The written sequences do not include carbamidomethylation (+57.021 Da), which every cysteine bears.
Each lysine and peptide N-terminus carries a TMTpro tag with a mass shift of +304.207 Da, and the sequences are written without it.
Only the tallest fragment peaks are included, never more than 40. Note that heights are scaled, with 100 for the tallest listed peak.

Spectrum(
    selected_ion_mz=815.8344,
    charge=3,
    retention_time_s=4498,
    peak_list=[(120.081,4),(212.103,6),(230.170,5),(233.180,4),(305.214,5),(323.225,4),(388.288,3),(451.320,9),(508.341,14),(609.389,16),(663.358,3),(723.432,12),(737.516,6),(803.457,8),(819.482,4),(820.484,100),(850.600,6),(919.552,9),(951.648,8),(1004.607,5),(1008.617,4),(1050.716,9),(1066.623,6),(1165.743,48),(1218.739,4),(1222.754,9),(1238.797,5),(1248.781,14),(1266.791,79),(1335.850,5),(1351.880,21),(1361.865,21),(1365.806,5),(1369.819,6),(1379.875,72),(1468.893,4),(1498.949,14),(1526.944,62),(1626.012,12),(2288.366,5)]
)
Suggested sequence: KLTVDTIFVPNTGK
Confidence: very strong, 99%
Elemental formula: C94[13C]21H192N20[15N]6O30
Calculated monoisotopic mass: 2444.4824 Da
Intensity explained: 89%
Cleavages seen: 13 of 13
Protein: Non-selective voltage-gated ion channel VDAC3 (Vdac3, Q9R1Z0)
Protein's organism: Rattus norvegicus
Neutral mass: 2444.481 Da
Order not fixed by the main ion series: none
Annotated peaks: 451.320 is y1+, 508.341 is y2+, 609.389 is y3+, 723.432 is y4+, 820.484 is y5+, 919.552 is y6+, 1066.623 is y7+, 737.516 is b1+, 850.600 is b2+, 951.648 is b3+, 1050.716 is b4+, 1165.743 is b5+, 1266.791 is b6+, 1379.875 is b7+, 1526.944 is b8+, 1626.012 is b9+, 803.457 is y5-NH3+, 1248.781 is b6-H2O+, 1361.865 is b7-H2O+, 1238.797 is a6+, 1351.880 is a7+, 1498.949 is a8+, 212.103 is internal PN, 120.081 is imm. F, 305.214 is intact tag

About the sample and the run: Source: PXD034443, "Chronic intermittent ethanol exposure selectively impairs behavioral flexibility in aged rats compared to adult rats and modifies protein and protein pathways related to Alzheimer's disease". Source species: Rattus norvegicus. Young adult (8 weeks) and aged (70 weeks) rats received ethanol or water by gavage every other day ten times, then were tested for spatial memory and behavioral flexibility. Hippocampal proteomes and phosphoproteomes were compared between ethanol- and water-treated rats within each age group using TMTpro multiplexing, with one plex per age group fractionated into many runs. Recorded for this sample: material: hippocampus; time: aged (70 weeks old at start); tmt mix: ethanol gavage and water gavage rats; fraction: 21. The digestion used trypsin. MS instrument: Q Exactive HF.